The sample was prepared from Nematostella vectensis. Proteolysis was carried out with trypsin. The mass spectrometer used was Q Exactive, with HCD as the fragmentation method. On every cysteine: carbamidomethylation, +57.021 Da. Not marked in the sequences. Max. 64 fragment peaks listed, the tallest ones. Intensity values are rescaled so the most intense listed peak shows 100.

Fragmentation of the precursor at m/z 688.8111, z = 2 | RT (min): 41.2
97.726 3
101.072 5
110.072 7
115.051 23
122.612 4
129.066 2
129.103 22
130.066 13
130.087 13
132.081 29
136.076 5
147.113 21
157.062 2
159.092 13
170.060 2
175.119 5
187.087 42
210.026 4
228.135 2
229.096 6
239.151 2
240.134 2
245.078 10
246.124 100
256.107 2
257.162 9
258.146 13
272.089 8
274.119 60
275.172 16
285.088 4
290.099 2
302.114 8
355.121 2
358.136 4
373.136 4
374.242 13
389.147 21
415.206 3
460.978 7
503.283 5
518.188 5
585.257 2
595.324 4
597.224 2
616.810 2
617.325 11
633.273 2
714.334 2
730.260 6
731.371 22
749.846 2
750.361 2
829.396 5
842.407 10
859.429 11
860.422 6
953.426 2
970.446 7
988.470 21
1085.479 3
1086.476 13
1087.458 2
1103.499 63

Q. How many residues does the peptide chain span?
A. Its length is 11 residues.

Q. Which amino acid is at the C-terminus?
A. K (lysine).

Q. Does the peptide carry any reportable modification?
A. No modification to report.

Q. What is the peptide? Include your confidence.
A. SWDEQNNEVQK, confident

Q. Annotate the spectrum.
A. [(147.113, "y1"), (275.172, "y2"), (374.242, "y3"), (503.283, "y4"), (617.325, "y5"), (731.371, "y6"), (859.429, "y7"), (988.470, "y8"), (1103.499, "y9"), (274.119, "b2"), (389.147, "b3"), (518.188, "b4"), (129.103, "y1-H2O"), (130.087, "y1-NH3"), (257.162, "y2-H2O"), (258.146, "y2-NH3"), (842.407, "y7-NH3"), (1085.479, "y9-H2O"), (1086.476, "y9-NH3"), (256.107, "b2-H2O"), (246.124, "a2"), (228.135, "int VQ"), (245.078, "int DE"), (302.114, "int WD"), (358.136, "int NNE"), (373.136, "int DEQ"), (101.072, "imm Q"), (159.092, "imm W")]

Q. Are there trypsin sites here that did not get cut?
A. The peptide contains none.